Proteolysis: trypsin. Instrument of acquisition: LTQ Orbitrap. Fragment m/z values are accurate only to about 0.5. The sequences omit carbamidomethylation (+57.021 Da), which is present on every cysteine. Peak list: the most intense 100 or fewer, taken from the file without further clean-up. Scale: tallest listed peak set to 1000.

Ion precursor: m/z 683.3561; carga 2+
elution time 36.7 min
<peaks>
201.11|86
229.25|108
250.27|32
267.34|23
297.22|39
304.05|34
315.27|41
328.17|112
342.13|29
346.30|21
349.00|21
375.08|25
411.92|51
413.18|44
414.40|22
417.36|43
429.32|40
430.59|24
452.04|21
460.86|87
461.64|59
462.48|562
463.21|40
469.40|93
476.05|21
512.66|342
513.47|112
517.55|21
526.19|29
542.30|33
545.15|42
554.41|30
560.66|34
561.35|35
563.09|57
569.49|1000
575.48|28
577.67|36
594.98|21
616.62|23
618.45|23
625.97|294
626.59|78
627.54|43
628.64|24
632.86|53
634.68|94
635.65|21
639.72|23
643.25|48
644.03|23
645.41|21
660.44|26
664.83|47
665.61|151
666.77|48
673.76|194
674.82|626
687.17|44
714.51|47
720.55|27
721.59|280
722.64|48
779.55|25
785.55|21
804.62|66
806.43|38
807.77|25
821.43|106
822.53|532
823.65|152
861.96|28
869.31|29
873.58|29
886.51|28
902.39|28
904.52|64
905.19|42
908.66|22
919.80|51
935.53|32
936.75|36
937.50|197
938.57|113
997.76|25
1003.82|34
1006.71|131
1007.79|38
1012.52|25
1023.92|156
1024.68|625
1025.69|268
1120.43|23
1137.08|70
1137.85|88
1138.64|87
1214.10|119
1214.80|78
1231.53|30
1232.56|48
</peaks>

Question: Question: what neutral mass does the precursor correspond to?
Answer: 1364.698 Da = 2 × (m/z − 1.00728).

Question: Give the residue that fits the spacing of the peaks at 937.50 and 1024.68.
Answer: The gap equals 87.18 and corresponds to serine (S), which has a residue mass of 87.03.

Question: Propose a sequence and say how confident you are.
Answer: DIISDTSGDFR(+6.02)K(+6.02)
Match probability: 99%

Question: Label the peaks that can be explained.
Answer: y10^2+ at 569.49 | prec-18^2+ at 674.82 | y9 at 1024.68 | y3 at 462.48 | y7 at 822.53 | y9^2+ at 512.66 | y11^2+ at 625.97 | y6 at 721.59 | y9 M+1 at 1025.69 | y8 at 937.50 | y7 M+1 at 823.65 | y9-18 at 1006.71 | y8 M+1 at 938.57 | b2 at 229.25 | y5 at 634.68 | y8^2+ at 469.40 | y10 at 1137.85 | a2 at 201.11 | y7-18 at 804.62 | b9 at 904.52 | y6 M+1 at 722.64 | b7-18 at 714.51 | y2 at 315.27 | b4 at 429.32 | y9-18 M+1 at 1007.79 | y4 at 577.67 | b9-18 at 886.51 | y5 M+1 at 635.65 | b6 at 645.41